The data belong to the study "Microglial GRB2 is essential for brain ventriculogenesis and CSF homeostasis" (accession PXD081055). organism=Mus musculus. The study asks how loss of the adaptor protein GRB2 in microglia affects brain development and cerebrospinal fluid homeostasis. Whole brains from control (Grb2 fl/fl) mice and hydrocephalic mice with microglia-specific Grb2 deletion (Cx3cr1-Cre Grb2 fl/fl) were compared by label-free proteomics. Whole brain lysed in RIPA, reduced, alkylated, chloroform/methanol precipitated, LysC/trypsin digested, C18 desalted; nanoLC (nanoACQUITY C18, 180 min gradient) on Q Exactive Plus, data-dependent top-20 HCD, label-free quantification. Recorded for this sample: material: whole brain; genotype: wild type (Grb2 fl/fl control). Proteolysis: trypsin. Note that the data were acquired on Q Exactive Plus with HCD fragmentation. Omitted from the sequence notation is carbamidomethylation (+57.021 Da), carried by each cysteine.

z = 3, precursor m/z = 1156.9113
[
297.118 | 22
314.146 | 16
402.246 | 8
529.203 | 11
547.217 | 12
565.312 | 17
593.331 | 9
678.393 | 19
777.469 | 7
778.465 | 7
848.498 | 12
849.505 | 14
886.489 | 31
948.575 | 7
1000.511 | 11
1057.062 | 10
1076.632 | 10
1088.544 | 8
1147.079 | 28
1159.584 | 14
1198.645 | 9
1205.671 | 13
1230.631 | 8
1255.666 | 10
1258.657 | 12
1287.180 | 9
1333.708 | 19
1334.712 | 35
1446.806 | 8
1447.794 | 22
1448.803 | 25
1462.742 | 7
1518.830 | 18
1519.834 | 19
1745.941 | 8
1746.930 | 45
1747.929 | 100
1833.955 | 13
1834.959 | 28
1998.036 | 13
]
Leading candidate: LDTNTSTYLM[+15.9949]SLLANDTLNIVASDHRPFTTK
Match probability: 90%
Not ruled out: none in contention
Modified residues: oxidation on M10 | Theoretical neutral mass: 3467.7242 Da | Precursor error: -3.5 ppm | Bond coverage: 10 of 30 | Source protein: Dihydropyrimidinase-related protein 5 (Dpysl5, Q9EQF6) | Residues: 302-332 | Species: Mus musculus | Precursor neutral mass: 3467.712 Da | Residues whose order the peaks leave open: L1-T5, S6-Y8, M10-L12, A14-I20, S23-D24, H25-R26, P27-K31
Fragment matches:
[
297.118 | 22 "unassigned"
314.146 | 16 "unassigned"
402.246 | 8 "unassigned"
529.203 | 11 "unassigned"
547.217 | 12 "unassigned"
565.312 | 17 "unassigned"
593.331 | 9 "y5"
678.393 | 19 "unassigned"
777.469 | 7 "unassigned"
778.465 | 7 "unassigned"
848.498 | 12 "unassigned"
849.505 | 14 "unassigned"
886.489 | 31 "y7"
948.575 | 7 "unassigned"
1000.511 | 11 "y18^2"
1057.062 | 10 "y19^2"
1076.632 | 10 "unassigned"
1088.544 | 8 "y9"
1147.079 | 28 "unassigned"
1159.584 | 14 "y10"
1198.645 | 9 "unassigned"
1205.671 | 13 "unassigned"
1230.631 | 8 "y22^2"
1255.666 | 10 "unassigned"
1258.657 | 12 "y11"
1287.180 | 9 "y23^2"
1333.708 | 19 "unassigned"
1334.712 | 35 "unassigned"
1446.806 | 8 "unassigned"
1447.794 | 22 "unassigned"
1448.803 | 25 "unassigned"
1462.742 | 7 "y26^2"
1518.830 | 18 "unassigned"
1519.834 | 19 "unassigned"
1745.941 | 8 "unassigned"
1746.930 | 45 "unassigned"
1747.929 | 100 "unassigned"
1833.955 | 13 "unassigned"
1834.959 | 28 "unassigned"
1998.036 | 13 "unassigned"
]